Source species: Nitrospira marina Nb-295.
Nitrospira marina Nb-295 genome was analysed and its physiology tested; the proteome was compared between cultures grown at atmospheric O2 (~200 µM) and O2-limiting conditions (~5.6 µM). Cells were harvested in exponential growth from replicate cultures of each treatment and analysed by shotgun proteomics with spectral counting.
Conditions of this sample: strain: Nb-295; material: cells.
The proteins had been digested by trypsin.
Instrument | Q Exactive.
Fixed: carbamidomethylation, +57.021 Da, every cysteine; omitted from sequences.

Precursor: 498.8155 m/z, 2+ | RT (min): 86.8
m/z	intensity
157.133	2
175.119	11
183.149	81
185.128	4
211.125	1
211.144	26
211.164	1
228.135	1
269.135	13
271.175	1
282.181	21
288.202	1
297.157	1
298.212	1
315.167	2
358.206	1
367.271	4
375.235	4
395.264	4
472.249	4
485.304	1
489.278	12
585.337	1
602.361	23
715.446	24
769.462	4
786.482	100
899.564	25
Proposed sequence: PIALLNSLR
Estimated confidence: near certain, 99%
Modifications: none; Elemental formula: C45H81N13O12; Calculated mass: 995.6128 Da
Labelled peaks:
175.119	y(1)
288.202	y(2)
375.235	y(3)
489.278	y(4)
602.361	y(5)
715.446	y(6)
786.482	y(7)
899.564	y(8)
211.144	b(2)
282.181	b(3)
395.264	b(4)
271.175	y(2)-NH3
358.206	y(3)-NH3
472.249	y(4)-NH3
585.337	y(5)-NH3
769.462	y(7)-NH3
183.149	a(2)
367.271	a(4)
157.133	internal IA-CO
185.128	internal IA
228.135	internal LN
297.157	internal LNS-H2O
298.212	internal IAL
315.167	internal LNS